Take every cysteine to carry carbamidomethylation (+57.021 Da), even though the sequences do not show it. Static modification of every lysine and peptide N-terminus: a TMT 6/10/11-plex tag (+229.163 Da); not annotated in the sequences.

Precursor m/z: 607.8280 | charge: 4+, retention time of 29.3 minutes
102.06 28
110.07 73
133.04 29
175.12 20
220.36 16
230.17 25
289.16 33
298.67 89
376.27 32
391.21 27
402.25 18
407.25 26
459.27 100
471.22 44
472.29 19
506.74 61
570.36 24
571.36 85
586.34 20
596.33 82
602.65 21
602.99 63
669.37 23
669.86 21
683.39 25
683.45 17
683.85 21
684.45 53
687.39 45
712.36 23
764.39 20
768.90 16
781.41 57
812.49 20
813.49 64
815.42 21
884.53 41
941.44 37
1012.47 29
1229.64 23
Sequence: INETITGIHEVHGN(deam)GSYK (0.25); or other (0.75)
Interpreted peaks: {"102.06": "imm E", "110.07": "imm H", "230.17": "tag ion", "376.27": "y1+", "586.34": "b3+", "596.33": "b9-NH3++", "669.37": "b10++", "683.39": "y4+", "687.39": "b4+", "764.39": "y12++"}

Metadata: Species sampled: Oceanidesulfovibrio marinus. Conditions of this sample: run type: fraction series; strain: CS1; material: cells. Proteolysis was carried out with trypsin. Spectra were acquired by HCD fragmentation; the instrument was Q Exactive Plus.